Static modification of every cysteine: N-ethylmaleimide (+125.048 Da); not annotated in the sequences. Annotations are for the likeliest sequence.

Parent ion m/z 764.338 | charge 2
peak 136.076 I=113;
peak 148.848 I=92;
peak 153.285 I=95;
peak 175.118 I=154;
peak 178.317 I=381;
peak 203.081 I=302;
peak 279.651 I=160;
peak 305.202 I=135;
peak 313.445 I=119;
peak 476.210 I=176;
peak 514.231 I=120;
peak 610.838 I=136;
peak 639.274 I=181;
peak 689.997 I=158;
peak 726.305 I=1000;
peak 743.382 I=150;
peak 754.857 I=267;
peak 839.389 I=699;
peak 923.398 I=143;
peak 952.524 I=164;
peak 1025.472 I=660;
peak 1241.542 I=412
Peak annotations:
ion	m/z
y1	175.118
y4	476.210
y5	639.274
y6	726.305
y7	839.389
y8	1025.472
y10	1241.542
imm(Y)	136.076
Call: AAGSSEWISYEGDR
Est. probability: 0.99
Calculated monoisotopic mass: 1526.6638 Da
Intensity explained: 58%
Order taken from the database: A1-S4, S5-E6, E11-D13

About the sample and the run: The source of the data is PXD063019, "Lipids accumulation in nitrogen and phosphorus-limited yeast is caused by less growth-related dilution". Species in the dataset: Yarrowia lipolytica and Rhodotorula toruloides. Experimental condition: strain: IFO0880; material: cells; method: label-free data-dependent acquisition, Orbitrap Fusion Lumos. The peptides come from proteins digested with trypsin. Frag. method: HCD.